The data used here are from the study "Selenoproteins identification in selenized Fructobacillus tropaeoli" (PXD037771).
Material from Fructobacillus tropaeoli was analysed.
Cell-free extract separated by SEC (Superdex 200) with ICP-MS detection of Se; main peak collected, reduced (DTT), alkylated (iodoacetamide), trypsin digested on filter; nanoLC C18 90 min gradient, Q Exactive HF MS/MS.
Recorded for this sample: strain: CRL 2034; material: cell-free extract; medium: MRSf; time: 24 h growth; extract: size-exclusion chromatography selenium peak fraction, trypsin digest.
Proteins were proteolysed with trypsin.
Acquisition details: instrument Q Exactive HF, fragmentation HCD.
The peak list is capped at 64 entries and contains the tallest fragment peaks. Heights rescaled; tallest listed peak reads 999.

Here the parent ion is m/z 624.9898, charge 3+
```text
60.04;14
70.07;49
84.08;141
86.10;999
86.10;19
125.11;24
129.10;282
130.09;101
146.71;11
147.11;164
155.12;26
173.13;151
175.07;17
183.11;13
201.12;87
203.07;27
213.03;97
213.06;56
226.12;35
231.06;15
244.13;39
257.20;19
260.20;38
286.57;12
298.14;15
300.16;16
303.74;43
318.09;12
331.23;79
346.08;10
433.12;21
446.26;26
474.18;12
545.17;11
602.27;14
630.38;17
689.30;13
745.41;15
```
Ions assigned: 60.04 -> imm(S) | 70.07 -> imm(P) | 84.08 -> imm(K-NH3) | 86.10 -> imm(L/I) | 129.10 -> y(1)-H2O | 130.09 -> y(1)-NH3 | 147.11 -> y(1) | 173.13 -> a(2) | 175.07 -> int(SD-CO) | 183.11 -> b(2)-H2O | 201.12 -> b(2) | 203.07 -> int(SD) | 231.06 -> int(DD) | 244.13 -> int(DK) | 257.20 -> int(KK) | 260.20 -> y(2) | 298.14 -> b(3)-H2O | 300.16 -> int(DAL) | 318.09 -> int(SDD) | 331.23 -> y(3) | 433.12 -> int(SDDD) | 446.26 -> y(4) | 630.38 -> y(6) | 745.41 -> y(7)
Ranked matches:
1. LSDDDKKPTQDALDALK (90%)
Chemical formula: C79H133N21O31 | Calculated mass: 1871.9476 Da | Intensity explained: 86% | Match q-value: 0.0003 | Protein match: Chaperone protein DnaK (dnaK, A0ABN9YJH5) | Protein positions: 528-544 | Taxon: Fructobacillus tropaeoli | Measured neutral mass: 1871.948 Da | Order not fixed by the main ion series: L1-S2, D3-Q10, A12-L13